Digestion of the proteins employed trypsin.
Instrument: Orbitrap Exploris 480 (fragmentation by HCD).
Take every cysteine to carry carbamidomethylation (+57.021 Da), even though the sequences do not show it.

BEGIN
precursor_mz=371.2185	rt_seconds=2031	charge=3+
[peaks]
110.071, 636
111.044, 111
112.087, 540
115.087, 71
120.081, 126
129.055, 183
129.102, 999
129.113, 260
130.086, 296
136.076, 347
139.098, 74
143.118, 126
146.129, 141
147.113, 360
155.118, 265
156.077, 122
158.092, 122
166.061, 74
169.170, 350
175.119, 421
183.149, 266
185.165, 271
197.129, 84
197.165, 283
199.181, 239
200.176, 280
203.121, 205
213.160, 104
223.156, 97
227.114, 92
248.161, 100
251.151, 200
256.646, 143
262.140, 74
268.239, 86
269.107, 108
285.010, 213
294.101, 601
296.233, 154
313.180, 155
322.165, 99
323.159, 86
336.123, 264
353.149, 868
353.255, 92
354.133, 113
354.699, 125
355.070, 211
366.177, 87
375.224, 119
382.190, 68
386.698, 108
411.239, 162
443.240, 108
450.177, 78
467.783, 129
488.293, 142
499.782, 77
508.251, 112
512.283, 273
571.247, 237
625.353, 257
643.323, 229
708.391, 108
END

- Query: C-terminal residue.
  Arginine (R)

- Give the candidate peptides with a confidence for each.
  ILLM(+15.99)HANKR
ID confidence: confident, 99%
Also possible: none close

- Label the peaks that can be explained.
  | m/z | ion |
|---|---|
| 110.071 | immonium H |
| 112.087 | immonium R-NH3 |
| 129.113 | immonium R |
| 158.092 | y1-NH3+ |
| 175.119 | y1+ |
| 199.181 | a2+ |
| 313.180 | y5++ |
| 354.699 | y6-CH4SO++ |
| 386.698 | y6++ |
| 411.239 | y7-CH4SO++ |
| 443.240 | y7++ |
| 467.783 | y8-CH4SO++ |
| 488.293 | y4+ |
| 499.782 | y8++ |
| 625.353 | y5+ |
| 708.391 | y6-CH4SO+ |

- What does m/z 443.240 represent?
  The peak at m/z 443.240 belongs to y7++, i.e. the last 7 residues (LMHANKR), charge 2+.

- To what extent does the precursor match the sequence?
  Computed m/z 371.2183, giving +0.4 ppm error.

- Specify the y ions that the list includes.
  y1, y4, y5, y6, y7 and y8.